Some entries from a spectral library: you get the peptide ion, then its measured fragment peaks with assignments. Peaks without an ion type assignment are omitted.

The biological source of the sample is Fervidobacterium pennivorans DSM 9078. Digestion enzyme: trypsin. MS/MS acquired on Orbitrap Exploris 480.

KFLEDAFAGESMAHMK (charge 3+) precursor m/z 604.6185
120.081 100 imm F
129.102 22 y1-18
147.112 5 y1
159.076 4 int DA-28
187.071 9 int DA
191.117 5 int AF-28
209.103 4 int AH
219.112 4 int AF
269.106 4 int HM
278.153 9 y2
340.143 5 int MAH
408.180 7 y7-18^2
415.211 14 y3
427.173 6 int SMAH
429.199 4 int LEDA
445.696 5 y8^2
486.248 13 y4
615.315 4 b5-18
617.293 9 y5
633.323 10 b5
686.346 6 b6-18
823.434 6 a7
833.363 10 y7
851.428 29 b7
872.373 5 y8-18
890.382 40 y8
922.463 5 b8
961.421 23 y9
979.486 5 b9
Conf.: very strong

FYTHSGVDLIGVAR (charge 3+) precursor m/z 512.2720
120.080 40 imm F
136.076 19 imm Y
158.092 5 y1-17
175.119 26 y1
229.131 10 y2-17
239.114 6 int TH
246.156 5 y2
283.144 8 a2
345.225 5 y3
402.245 100 y4
515.331 29 y5
628.414 4 y6
743.443 5 y7
907.392 37 b8
1020.479 14 b9
Conf.: very strong

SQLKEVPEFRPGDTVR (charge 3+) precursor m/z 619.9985
175.119 21 y1
188.103 5 a2
199.071 8 b2-17
201.124 4 int TV
216.098 100 b2
242.185 13 int LK
329.181 11 b3
357.215 4 int KEV
375.235 28 y3
474.257 46 y8^2
548.300 4 y14^3
578.789 7 y10-17^2
587.305 49 y10^2
614.323 8 precursor-17^3
636.838 46 y11^2
644.337 16 y6
685.386 8 b6
692.358 7 y12-18^2
692.852 7 y12-17^2
701.359 74 y12^2
756.899 5 y13-17^2
765.407 86 y13^2
813.441 4 y14-17^2
821.948 69 y14^2
1155.590 6 y10-18
1156.576 12 y10-17
Conf.: very strong

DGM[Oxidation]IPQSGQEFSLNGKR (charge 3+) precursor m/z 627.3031
175.119 15 y1
302.080 17 b3-18
320.091 90 b3
674.400 20 y6
724.367 100 y13^2
821.460 21 y7
950.513 16 y8
1135.584 15 y10
1222.612 50 y11
Conf.: very strong

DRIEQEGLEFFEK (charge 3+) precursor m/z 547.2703
120.081 100 imm F
129.102 35 y1-18
130.086 14 y1-17
147.113 32 y1
215.139 13 int IE-28
243.134 12 int IE
258.144 24 y2-18
272.135 20 b2
276.155 21 y2
277.118 17 int EF
385.219 15 b3
423.222 24 y3
514.261 50 b4
570.290 36 y4
642.318 40 b5
681.325 14 y5-18
699.331 41 y5
811.357 13 b7-17
812.422 12 y6
828.381 49 b7
869.437 27 y7
Conf.: very strong

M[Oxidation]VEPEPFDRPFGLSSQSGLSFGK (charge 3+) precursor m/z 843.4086
120.081 17 imm F
129.102 17 y1-18
147.112 9 y1
183.113 20 b2-64
186.123 6 y2-18
199.107 10 int EP-28
204.134 21 y2
219.116 94 a2
227.102 16 int EP
247.111 80 b2
312.155 30 b3-64
351.202 19 y3
358.145 7 b3-18
376.153 72 b3
438.235 23 y4
608.340 8 y6
695.373 12 y7
784.415 10 y15^2
910.457 7 y9
955.481 8 y18-17^2
963.988 62 y18^2
997.494 9 y10
1028.509 7 y19^2
1068.039 7 y20-18^2
1077.043 100 y20^2
1132.555 18 y21-18^2
1141.562 16 y21^2
1411.726 8 y14
Conf.: very strong